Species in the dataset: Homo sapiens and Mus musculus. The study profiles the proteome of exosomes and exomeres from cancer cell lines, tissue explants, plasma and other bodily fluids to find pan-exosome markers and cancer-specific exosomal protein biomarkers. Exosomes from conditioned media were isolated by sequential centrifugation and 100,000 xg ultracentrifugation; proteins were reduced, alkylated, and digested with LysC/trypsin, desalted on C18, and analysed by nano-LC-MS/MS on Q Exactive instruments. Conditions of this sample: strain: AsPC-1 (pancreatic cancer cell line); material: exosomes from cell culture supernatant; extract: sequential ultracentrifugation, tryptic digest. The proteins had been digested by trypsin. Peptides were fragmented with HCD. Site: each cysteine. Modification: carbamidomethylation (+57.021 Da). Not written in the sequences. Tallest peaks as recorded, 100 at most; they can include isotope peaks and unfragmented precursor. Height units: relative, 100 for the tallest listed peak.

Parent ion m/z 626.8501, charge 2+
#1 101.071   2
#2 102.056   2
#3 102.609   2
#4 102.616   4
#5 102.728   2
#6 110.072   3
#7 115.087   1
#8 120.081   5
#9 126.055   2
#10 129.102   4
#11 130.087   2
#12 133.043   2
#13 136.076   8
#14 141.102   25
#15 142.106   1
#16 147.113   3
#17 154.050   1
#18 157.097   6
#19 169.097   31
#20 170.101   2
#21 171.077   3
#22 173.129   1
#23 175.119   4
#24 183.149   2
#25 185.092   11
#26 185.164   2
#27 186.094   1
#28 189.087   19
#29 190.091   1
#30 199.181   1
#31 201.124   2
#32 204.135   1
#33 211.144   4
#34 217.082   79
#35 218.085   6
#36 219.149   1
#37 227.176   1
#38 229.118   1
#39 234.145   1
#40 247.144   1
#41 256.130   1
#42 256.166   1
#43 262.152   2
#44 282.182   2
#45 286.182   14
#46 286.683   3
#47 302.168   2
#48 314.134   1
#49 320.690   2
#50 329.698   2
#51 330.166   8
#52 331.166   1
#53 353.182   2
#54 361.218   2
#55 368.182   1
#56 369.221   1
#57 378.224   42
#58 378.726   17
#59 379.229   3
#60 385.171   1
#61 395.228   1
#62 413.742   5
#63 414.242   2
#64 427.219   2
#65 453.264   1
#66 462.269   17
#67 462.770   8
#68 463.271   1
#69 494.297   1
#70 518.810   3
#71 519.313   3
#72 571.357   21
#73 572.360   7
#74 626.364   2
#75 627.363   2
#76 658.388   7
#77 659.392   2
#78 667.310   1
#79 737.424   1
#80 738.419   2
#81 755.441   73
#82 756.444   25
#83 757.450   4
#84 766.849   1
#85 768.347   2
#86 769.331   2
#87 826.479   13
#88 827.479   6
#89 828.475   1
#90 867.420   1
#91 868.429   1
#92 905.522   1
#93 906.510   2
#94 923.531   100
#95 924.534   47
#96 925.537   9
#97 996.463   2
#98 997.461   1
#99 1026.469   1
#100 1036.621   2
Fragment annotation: y1 175.119 | y2 262.152 | y3 361.218 | y5 571.357 | y6 658.388 | y6++ 329.698 | y7 755.441 | y7++ 378.224 | y8 826.479 | y8++ 413.742 | y9 923.531 | y9++ 462.269 | y10 1036.621 | y10++ 518.810 | b2 217.082 | b3 330.166 | b4 427.219 | y6-H2O++ 320.690 | y7-H2O 737.424 | y7-NH3 738.419 | y7-H2O++ 369.221 | y9-H2O 905.522 | y9-NH3 906.510 | y9-H2O++ 453.264 | a2 189.087 | a3 302.168 | int(PA-CO) 141.102 | int(PS-CO) 157.097 | int(PA) 169.097 | int(IP-CO) 183.149 | int(PS) 185.092 | int(IP) 211.144 | int(APS) 256.130 | int(IPA) 282.182 | int(PAPS) 353.182 | int(PSPI) 395.228 | int(PSPIV) 494.297 | Imm-E 102.056 | int(PA-CO) M+1 142.106 | int(PA) M+1 170.101 | int(PS) M+1 186.094 | a2 M+1 190.091 | b2 M+1 218.085 | b3 M+1 331.166 | y7++ M+1 378.726 | y7++ M+2 379.229 | y8++ M+1 414.242 | y9++ M+1 462.770 | y9++ M+2 463.271 | y10++ M+1 519.313 | y5 M+1 572.360 | y6 M+1 659.392 | y7 M+1 756.444 | y7 M+2 757.450 | y8 M+1 827.479 | y8 M+2 828.475 | y9 M+1 924.534 | y9 M+2 925.537
Peptide matches: {"SEIPAPSPIVSR": 0.99}
Modified residues: none
Chemical formula: C55H93N15O18
Error: +2.7 ppm
Specificity: one end was not made by the enzyme